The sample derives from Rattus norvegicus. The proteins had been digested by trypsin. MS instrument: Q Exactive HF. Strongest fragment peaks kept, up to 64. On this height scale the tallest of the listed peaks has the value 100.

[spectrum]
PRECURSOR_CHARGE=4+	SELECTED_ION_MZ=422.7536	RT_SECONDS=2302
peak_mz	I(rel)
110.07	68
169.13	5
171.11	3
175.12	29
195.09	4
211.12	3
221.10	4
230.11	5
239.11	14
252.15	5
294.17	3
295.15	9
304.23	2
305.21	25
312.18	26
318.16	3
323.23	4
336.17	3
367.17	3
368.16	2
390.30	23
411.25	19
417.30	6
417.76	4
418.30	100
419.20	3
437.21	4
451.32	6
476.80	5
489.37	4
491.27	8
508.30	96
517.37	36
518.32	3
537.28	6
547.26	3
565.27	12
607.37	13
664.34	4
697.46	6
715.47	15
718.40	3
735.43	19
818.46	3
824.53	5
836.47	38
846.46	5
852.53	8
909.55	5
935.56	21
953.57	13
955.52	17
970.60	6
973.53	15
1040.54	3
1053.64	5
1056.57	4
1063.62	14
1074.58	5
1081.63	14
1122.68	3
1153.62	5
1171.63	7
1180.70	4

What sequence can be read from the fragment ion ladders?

Charge 4+ and m/z 422.7536 put the neutral mass of the precursor at 1686.985 Da.

y ions, from the C-terminus, starting at water plus a proton (19.018):
y1 175.12: +156.10 = R
y2 312.18: +137.06 = H
y3 411.25: +99.07 = V
y4 508.30: +97.05 = P
y5 607.37: +99.07 = V
y6 735.43: +128.06 = Q
y7 836.47: +101.04 = T
y8 973.53: +137.06 = H
y9 1074.58: +101.05 = T
y10 1171.63: +97.05 = P
The gap from the last y ion to the whole peptide (MH+) is 516.36, which corresponds to a gap, perhaps L/I + V, after taking off the terminal +304.21

b series read N-terminus first; origin at a proton (1.007):
b1 418.30: +417.29 = L/I with the terminal +304.21
b2 517.37: +99.07 = V
b4 715.47: +198.10 = a gap, perhaps P + T
b5 852.53: +137.06 = H
b6 953.57: +101.04 = T
b7 1081.63: +128.06 = Q
b8 1180.70: +99.07 = V

Peptide match (+304.21)-LVPTHTQVPVHR; calc. mass 1686.985 Da. Note that the steps do not separate L from I.

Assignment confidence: 0.99
Peak assignments:
- 110.07: H immonium
- 175.12: y1
- 211.12: int(TH-CO)
- 221.10: int(TH-H2O)
- 230.11: int(TQ)
- 239.11: int(TH)
- 294.17: y2-H2O
- 295.15: y2-NH3
- 305.21: tag ion
- 312.18: y2
- 318.16: int(PTH-H2O)
- 336.17: int(PTH)
- 367.17: int(HTQ)
- 390.30: a1
- 411.25: y3
- 417.76: b5-H2O++
- 418.30: b1
- 437.21: int(PTHT)
- 489.37: a2
- 491.27: y4-NH3
- 508.30: y4
- 517.37: b2
- 565.27: int(PTHTQ)
- 607.37: y5
- 664.34: int(PTHTQV)
- 697.46: b4-H2O
- 715.47: b4
- 718.40: y6-NH3
- 735.43: y6
- 818.46: y7-H2O
- 824.53: a5
- 836.47: y7
- 852.53: b5
- 935.56: b6-H2O
- 953.57: b6
- 955.52: y8-H2O
- 973.53: y8
- 1053.64: a7
- 1056.57: y9-H2O
- 1063.62: b7-H2O
- 1074.58: y9
- 1081.63: b7
- 1153.62: y10-H2O
- 1171.63: y10
- 1180.70: b8